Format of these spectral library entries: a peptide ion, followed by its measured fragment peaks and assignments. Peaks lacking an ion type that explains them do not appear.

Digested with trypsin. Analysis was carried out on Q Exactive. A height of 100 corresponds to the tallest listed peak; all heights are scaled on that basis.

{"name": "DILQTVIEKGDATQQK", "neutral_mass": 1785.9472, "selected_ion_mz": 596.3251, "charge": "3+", "ms2": [[101.071,9,"immonium Q"],[102.055,7,"immonium E"],[129.103,33,"y1-H2O"],[130.086,7,"y1-NH3"],[147.113,9,"y1"],[201.124,100,"a2"],[229.118,20,"b2"],[257.160,3,"y2-H2O"],[258.145,7,"y2-NH3"],[275.171,2,"y2"],[325.187,7,"internal-LQT-H2O"],[343.200,6,"internal-LQT"],[385.219,2,"y3-H2O"],[386.205,2,"y3-NH3"],[559.300,3,"y10++"],[575.317,5,"y5"],[690.342,3,"y6"],[747.363,13,"y7"],[875.465,6,"y8"],[1004.501,7,"y9"],[1117.587,3,"y10"],[1317.697,3,"y12"]]}
Estimated confidence: 0.99

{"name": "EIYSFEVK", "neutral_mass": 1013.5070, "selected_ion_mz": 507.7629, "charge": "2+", "ms2": [[102.056,8,"a1"],[120.081,13,"immonium F"],[129.103,100,"y1-H2O"],[130.087,12,"y1-NH3"],[136.076,37,"immonium Y"],[147.113,17,"y1"],[215.140,28,"a2"],[243.134,5,"b2"],[246.182,8,"y2"],[357.213,4,"y3-H2O"],[364.151,4,"internal-SFE"],[522.292,8,"y4"],[609.328,14,"y5"],[772.395,8,"y6"]]}
Estimated confidence: 0.99

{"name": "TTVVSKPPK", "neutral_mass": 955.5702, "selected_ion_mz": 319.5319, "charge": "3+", "ms2": [[129.102,31,"y1-H2O"],[130.087,24,"y1-NH3"],[147.113,8,"y1"],[173.129,40,"internal-TV-CO"],[201.124,6,"internal-TV"],[226.154,6,"y2-H2O"],[244.165,33,"y2"],[341.218,100,"y3"],[556.343,12,"y5"],[655.405,8,"y6"]]}
Estimated confidence: 0.99

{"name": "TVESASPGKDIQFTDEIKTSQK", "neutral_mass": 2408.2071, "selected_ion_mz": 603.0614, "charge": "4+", "ms2": [[102.055,7,"immonium E"],[120.082,19,"immonium F"],[130.087,5,"y1-NH3"],[141.066,1,"internal-SA-H2O"],[147.113,7,"y1"],[155.082,1,"internal-PG"],[159.077,9,"internal-SA"],[171.076,4,"internal-TS-H2O"],[173.129,100,"a2"],[189.087,4,"internal-TS"],[199.072,7,"internal-ES-H2O"],[201.124,22,"b2"],[216.099,2,"internal-SQ"],[217.083,6,"internal-ES"],[229.118,3,"internal-VE"],[245.076,2,"internal-DE"],[258.145,2,"y2-NH3"],[275.173,1,"y2"],[283.176,6,"internal-PGK"],[346.124,2,"internal-TDE"],[362.203,4,"y3"],[398.204,5,"internal-PGKD"],[463.253,9,"y4"],[511.288,3,"internal-PGKDI"],[591.348,9,"y5"],[639.345,6,"internal-PGKDIQ"],[704.427,4,"y6"],[833.460,2,"y7"],[917.972,4,"y16++"],[948.493,8,"y8"],[1049.544,5,"y9"],[1196.613,9,"y10"],[1834.966,5,"y16"]]}
Estimated confidence: 0.99